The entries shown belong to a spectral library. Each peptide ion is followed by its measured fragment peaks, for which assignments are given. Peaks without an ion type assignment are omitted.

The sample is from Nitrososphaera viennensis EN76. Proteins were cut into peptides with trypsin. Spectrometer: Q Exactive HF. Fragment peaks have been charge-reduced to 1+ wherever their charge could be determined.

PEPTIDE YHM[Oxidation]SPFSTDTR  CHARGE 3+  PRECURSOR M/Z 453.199
<pre>
'110.071': 4 "imm. H"
'112.087': 3 "imm. R-NH3"
'120.081': 42 "imm. F"
'136.076': 8 "imm. Y"
'158.092': 4 "y(1)-NH3"
'175.119': 13 "y(1)"
'217.082': 3 "int TD"
'217.134': 7 "int PF-CO"
'245.130': 3 "int PF"
'246.624': 3 "y(4) 2+"
'259.140': 5 "y(2)-NH3"
'268.103': 4 "b(4) 2+"
'276.167': 100 "y(2)"
'281.134': 4 "y(5)-H2O 2+"
'301.130': 16 "b(2)"
'307.623': 10 "b(5)-H2O 2+"
'372.134': 3 "int HM[Oxidation]S"
'390.162': 3 "b(6) 2+"
'391.194': 18 "y(3)"
'448.165': 9 "b(3)"
'492.241': 17 "y(4)"
'517.185': 14 "b(4)-H2O"
'535.197': 54 "b(4)"
'579.273': 81 "y(5)"
'604.254': 24 "a(5)"
'632.249': 24 "b(5)"
'708.331': 3 "y(6)-H2O"
'726.342': 7 "y(6)"
'779.317': 4 "b(6)"
'848.336': 3 "b(7)-H2O"
</pre>
Chance of being right: 99%

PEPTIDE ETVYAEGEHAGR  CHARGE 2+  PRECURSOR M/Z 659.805
<pre>
'110.071': 4 "imm. H"
'136.076': 31 "imm. Y"
'173.128': 6 "int TV-CO"
'175.119': 5 "y(1)"
'201.123': 7 "int TV"
'203.102': 10 "a(2)"
'207.113': 4 "int YA-CO"
'213.087': 30 "b(2)-H2O"
'231.097': 23 "b(2)"
'232.140': 9 "y(2)"
'235.107': 5 "int YA"
'303.178': 7 "y(3)"
'312.155': 39 "b(3)-H2O"
'330.165': 19 "b(3)"
'364.149': 3 "int YAE"
'413.694': 10 "y(8) 2+"
'440.237': 15 "y(4)"
'475.219': 10 "b(4)-H2O"
'544.762': 4 "y(10) 2+"
'546.255': 4 "b(5)-H2O"
'569.277': 6 "y(5)"
'626.300': 41 "y(6)"
'755.342': 46 "y(7)"
'826.380': 64 "y(8)"
'989.443': 100 "y(9)"
'1088.509': 20 "y(10)"
</pre>
Chance of being right: 99%